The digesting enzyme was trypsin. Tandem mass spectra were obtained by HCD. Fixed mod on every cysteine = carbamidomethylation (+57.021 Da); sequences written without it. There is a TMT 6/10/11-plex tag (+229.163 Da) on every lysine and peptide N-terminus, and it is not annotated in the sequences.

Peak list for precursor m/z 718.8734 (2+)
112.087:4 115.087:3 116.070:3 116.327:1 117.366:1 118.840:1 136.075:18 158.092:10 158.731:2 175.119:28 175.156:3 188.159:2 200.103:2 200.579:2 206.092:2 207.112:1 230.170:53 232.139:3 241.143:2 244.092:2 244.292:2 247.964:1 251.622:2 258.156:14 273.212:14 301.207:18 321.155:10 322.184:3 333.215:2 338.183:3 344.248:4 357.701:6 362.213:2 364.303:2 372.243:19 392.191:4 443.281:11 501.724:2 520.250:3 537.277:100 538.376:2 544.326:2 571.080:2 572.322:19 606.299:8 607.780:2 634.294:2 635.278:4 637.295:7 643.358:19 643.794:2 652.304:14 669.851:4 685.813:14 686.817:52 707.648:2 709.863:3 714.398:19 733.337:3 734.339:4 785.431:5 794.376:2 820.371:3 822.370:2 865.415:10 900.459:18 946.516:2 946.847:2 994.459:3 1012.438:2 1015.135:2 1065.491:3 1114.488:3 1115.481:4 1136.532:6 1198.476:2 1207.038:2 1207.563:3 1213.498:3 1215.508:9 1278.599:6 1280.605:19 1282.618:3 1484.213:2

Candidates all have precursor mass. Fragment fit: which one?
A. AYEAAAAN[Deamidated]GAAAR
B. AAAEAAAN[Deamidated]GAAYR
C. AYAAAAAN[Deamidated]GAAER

B = AAAEAAAN[Deamidated]GAAYR. Tally of matched b and y ions: 3 for A, 17 for B and 3 for C.

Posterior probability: 99%
Fragment matches: immonium R-NH3 at 112.087; immonium Y at 136.075; y1-NH3 at 158.092; y1 at 175.119; internal-GAA at 200.103; tag ion at 230.170; internal-AN[Deamidated]G at 244.092; a1 at 273.212; b1 at 301.207; y2-NH3 at 321.155; y2 at 338.183; a2 at 344.248; b2 at 372.243; y3-NH3 at 392.191; b3 at 443.281; y5-NH3 at 520.250; y5 at 537.277; a4 at 544.326; b4 at 572.322; y6-NH3 at 635.278; b5 at 643.358; y6 at 652.304; parent-H2O²⁺ at 709.863; b6 at 714.398; b7 at 785.431; y8 at 794.376; y9 at 865.415; b8 at 900.459; y10 at 994.459; y11 at 1065.491; y12 at 1136.532